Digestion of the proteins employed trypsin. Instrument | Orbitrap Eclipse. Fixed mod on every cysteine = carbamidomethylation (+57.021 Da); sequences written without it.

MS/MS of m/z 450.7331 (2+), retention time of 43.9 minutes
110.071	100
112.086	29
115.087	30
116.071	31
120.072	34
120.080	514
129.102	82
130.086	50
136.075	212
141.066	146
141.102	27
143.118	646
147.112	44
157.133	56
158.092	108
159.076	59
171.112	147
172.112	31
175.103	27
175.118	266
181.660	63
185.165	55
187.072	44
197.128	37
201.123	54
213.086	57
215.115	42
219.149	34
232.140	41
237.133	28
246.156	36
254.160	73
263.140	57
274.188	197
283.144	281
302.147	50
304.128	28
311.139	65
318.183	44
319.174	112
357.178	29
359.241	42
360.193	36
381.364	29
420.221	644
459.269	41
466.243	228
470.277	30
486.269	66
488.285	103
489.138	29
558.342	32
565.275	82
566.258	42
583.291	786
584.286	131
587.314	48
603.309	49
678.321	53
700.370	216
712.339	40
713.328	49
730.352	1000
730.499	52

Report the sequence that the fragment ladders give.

Converting the precursor at m/z 450.7331 (2+) to neutral mass gives 899.452 Da.

y-ion ladder, read starting at the C-terminus, from H2O plus a proton (19.018):
y1 175.118: +156.100 = R
y2 232.140: +57.022 = G
y3 319.174: +87.034 = S
y4 420.221: +101.047 = T
y5 583.291: +163.070 = Y
y6 730.352: +147.061 = F
What remains between the final y ion and the whole peptide (MH+)? 170.11 = possibly A + V, or G + L/I

For the b series, read from the N-terminus and start from a proton (1.007):
b2 171.112: +170.105 = possibly A + V, or G + L/I
b3 318.183: +147.071 = F

Reading, N- to C-terminus: <gap 170.105>FYTSGR (unresolved stretches are given as masses).

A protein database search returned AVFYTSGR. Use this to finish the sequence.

170.105 = AV (calculated 170.106)
Its calculated mass is 899.450 Da, and the precursor gives 899.452.

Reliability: 0.99
Identified fragments:
mz,ion
112.086,imm R-NH3
120.080,imm F
136.075,imm Y
143.118,a2
158.092,y1-NH3
171.112,b2
175.118,y1
215.115,y2-NH3
232.140,y2
283.144,y5-H2O²⁺
302.147,y3-NH3
311.139,int(FY)
318.183,b3
319.174,y3
420.221,y4
565.275,y5-H2O
566.258,y5-NH3
583.291,y5
712.339,y6-H2O
713.328,y6-NH3
730.352,y6